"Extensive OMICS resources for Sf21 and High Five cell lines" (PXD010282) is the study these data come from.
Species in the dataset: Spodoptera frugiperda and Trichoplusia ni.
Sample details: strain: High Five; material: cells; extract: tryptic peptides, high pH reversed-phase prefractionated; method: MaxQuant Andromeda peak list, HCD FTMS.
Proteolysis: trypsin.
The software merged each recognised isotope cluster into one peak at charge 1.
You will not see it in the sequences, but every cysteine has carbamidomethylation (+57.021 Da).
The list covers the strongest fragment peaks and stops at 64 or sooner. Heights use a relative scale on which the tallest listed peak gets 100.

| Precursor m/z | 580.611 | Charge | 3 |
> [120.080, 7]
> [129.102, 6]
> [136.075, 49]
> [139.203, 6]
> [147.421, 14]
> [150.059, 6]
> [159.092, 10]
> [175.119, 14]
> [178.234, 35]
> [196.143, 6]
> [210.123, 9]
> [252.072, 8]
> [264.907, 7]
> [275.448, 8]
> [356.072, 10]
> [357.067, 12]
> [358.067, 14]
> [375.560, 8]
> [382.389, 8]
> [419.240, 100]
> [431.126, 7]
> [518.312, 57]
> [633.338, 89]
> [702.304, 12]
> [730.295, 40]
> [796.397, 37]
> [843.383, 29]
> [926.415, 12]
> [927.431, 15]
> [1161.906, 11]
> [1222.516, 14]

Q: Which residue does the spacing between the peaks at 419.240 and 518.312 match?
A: The spacing comes out at 99.072. That corresponds to valine (V), residue mass 99.068.

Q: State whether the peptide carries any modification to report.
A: No modification to report.

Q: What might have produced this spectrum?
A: AWDHGYLTYDVPFR, 99%

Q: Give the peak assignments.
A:
m/z 419.240: y3
m/z 633.338: y5
m/z 518.312: y4
m/z 136.075: immonium Y
m/z 730.295: b6
m/z 796.397: y6
m/z 843.383: b7
m/z 1222.516: b10
m/z 175.119: y1
m/z 926.415: b8-H2O
m/z 702.304: a6
m/z 159.092: immonium W
m/z 210.123: y3++
m/z 120.080: immonium F